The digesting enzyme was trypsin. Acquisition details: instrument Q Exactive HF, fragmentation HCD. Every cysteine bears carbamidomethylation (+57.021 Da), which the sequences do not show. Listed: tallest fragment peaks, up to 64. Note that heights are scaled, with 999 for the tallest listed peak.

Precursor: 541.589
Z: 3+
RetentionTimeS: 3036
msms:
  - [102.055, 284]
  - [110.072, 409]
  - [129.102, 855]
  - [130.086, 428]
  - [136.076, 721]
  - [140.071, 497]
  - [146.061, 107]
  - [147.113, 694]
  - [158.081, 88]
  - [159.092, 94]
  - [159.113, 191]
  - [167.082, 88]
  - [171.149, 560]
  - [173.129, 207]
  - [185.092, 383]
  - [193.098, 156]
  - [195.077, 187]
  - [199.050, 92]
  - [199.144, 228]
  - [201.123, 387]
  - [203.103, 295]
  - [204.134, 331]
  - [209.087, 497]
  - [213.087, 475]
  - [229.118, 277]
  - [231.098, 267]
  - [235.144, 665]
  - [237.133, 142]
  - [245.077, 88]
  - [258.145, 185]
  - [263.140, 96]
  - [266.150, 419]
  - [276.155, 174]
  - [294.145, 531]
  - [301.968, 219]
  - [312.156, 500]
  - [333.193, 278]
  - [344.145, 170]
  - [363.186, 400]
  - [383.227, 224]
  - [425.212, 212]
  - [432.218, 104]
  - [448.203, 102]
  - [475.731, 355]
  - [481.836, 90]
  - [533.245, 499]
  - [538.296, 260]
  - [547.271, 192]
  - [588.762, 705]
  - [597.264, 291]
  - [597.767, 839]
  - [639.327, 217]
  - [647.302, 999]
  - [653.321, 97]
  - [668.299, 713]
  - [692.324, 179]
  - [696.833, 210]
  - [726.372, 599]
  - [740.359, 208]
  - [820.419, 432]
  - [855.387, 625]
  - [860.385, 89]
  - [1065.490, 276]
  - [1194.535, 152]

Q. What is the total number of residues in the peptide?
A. 14 residues in total.

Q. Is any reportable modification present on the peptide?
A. No.

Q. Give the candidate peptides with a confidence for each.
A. ETVVEDSHSYLSEK
Chance of being right: 0.99
Could also be: none

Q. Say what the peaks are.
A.
mz,ion
102.055,a1
110.072,immonium H
129.102,y1-H2O
130.086,y1-NH3
136.076,immonium Y
147.113,y1
171.149,int. VV-CO
173.129,int. TV-CO
199.144,int. VV
201.123,int. TV
203.103,a2
213.087,b2-H2O
229.118,int. VE
231.098,b2
245.077,int. ED
258.145,y2-H2O
276.155,y2
312.156,b3-H2O
344.145,int. VED
363.186,y3
432.218,y7++
475.731,y8++
533.245,y9++
588.762,y10-H2O++
597.767,y10++
639.327,y5
647.302,y11++
696.833,y12++
726.372,y6
1065.490,y9
1194.535,y10

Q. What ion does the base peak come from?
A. At m/z 647.302: y11++, corresponding to the last 11 residues (VEDSHSYLSEK), charge 2+.

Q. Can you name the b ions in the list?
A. b2.

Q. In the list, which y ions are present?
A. y1, y2, y3, y5, y6, y7, y8, y9, y10, y11 and y12.

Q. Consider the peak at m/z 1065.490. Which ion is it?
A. You are looking at y9 at m/z 1065.490, which corresponds to the last 9 residues (DSHSYLSEK), charge 1+.